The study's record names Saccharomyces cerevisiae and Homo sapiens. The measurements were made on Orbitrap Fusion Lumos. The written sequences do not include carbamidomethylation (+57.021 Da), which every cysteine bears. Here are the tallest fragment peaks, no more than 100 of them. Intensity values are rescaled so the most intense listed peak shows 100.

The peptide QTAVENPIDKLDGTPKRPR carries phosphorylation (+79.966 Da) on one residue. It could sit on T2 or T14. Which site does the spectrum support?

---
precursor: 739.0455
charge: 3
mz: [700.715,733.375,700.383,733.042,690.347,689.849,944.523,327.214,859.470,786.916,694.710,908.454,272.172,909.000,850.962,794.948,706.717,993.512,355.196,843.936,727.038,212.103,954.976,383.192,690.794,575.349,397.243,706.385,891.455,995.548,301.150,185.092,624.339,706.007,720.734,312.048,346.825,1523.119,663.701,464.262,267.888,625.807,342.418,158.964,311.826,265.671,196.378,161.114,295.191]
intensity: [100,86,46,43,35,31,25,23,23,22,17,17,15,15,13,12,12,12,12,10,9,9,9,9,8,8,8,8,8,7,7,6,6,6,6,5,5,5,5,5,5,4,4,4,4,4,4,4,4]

The modification is located at T14, i.e. QTAVENPIDKLDGT(+79.97)PKRPR. Ion evidence (y13 2+ at 786.916, y15 2+ at 908.454 and y17 2+ at 993.512) fits T14, not T2.

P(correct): 99%
Marked peaks: 212.10 (b2-H2O), 272.17 (y2), 301.15 (b3), 327.21 (y5 2+), 383.19 (b4-NH3), 397.24 (y7-H3PO4 2+), 575.35 (y10-H3PO4 2+), 624.34 (y10 2+), 706.39 (precursor-H3PO4 3+), 706.72 (precursor-H3PO4 3+ 13C), 733.04 (precursor-H2O 3+), 733.38 (precursor-NH3 3+), 786.92 (y13 2+), 794.95 (y14-H3PO4 2+), 843.94 (y14 2+), 859.47 (y15-H3PO4 2+), 891.46 (y7), 908.45 (y15 2+), 909.00 (y16-H3PO4 2+), 944.52 (y17-H3PO4 2+), 993.51 (y17 2+)